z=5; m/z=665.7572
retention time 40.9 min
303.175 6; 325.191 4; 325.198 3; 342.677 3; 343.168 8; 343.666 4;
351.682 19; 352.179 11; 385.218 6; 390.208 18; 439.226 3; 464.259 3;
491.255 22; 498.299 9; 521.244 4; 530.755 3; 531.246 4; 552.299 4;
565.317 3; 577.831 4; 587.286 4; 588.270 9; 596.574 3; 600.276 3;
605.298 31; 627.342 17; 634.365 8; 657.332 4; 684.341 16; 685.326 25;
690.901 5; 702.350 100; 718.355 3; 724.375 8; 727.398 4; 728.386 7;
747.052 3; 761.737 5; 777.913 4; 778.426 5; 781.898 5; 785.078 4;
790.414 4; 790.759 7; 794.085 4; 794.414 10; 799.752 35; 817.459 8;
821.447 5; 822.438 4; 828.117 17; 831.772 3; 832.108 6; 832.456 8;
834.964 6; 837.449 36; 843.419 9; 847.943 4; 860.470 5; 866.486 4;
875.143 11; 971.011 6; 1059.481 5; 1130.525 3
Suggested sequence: RIDLETDTDAILSHLKHPNINLLPNTSGAR [firm, 99%]
Elemental formula: C143H238N44O47 | Backbone bonds with an ion: 15 of 29 | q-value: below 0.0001 | Source protein: Thiazole synthase (thiG, A0ABY0L5B8) | Neutral mass: 3323.750 Da | Residues the ladder does not order: R1-D3, T8-D9, I11-I20, G28-R30
Peak assignments:
303.175 6 [y3]; 325.191 4 [n/a]; 325.198 3 [n/a]; 342.677 3 [y7-H2O++]; 343.168 8 [y7-NH3++]; 343.666 4 [n/a];
351.682 19 [y7++]; 352.179 11 [n/a]; 385.218 6 [b3]; 390.208 18 [y4]; 439.226 3 [internal PNIN]; 464.259 3 [n/a];
491.255 22 [y5]; 498.299 9 [b4]; 521.244 4 [b9-H2O++]; 530.755 3 [n/a]; 531.246 4 [n/a]; 552.299 4 [n/a];
565.317 3 [n/a]; 577.831 4 [n/a]; 587.286 4 [y6-H2O]; 588.270 9 [y6-NH3]; 596.574 3 [n/a]; 600.276 3 [n/a];
605.298 31 [y6]; 627.342 17 [b5]; 634.365 8 [n/a]; 657.332 4 [n/a]; 684.341 16 [y7-H2O]; 685.326 25 [y7-NH3];
690.901 5 [n/a]; 702.350 100 [y7]; 718.355 3 [n/a]; 724.375 8 [n/a]; 727.398 4 [n/a]; 728.386 7 [b6];
747.052 3 [n/a]; 761.737 5 [b20+++]; 777.913 4 [n/a]; 778.426 5 [n/a]; 781.898 5 [b14-H2O++]; 785.078 4 [n/a];
790.414 4 [n/a]; 790.759 7 [n/a]; 794.085 4 [n/a]; 794.414 10 [n/a]; 799.752 35 [b21+++]; 817.459 8 [n/a];
821.447 5 [n/a]; 822.438 4 [n/a]; 828.117 17 [y23+++]; 831.772 3 [n/a]; 832.108 6 [n/a]; 832.456 8 [n/a];
834.964 6 [n/a]; 837.449 36 [b22+++]; 843.419 9 [b7]; 847.943 4 [n/a]; 860.470 5 [n/a]; 866.486 4 [n/a];
875.143 11 [b23+++]; 971.011 6 [b17-H2O++]; 1059.481 5 [b9]; 1130.525 3 [b10]

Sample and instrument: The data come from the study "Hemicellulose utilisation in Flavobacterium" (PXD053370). Sample source (organism): Flavobacterium sp. F52. Sample details: strain: DSM2064 (UW101); material: whole cells; medium: minimal A medium with glucose. The protease used was trypsin. MS instrument: Orbitrap Fusion.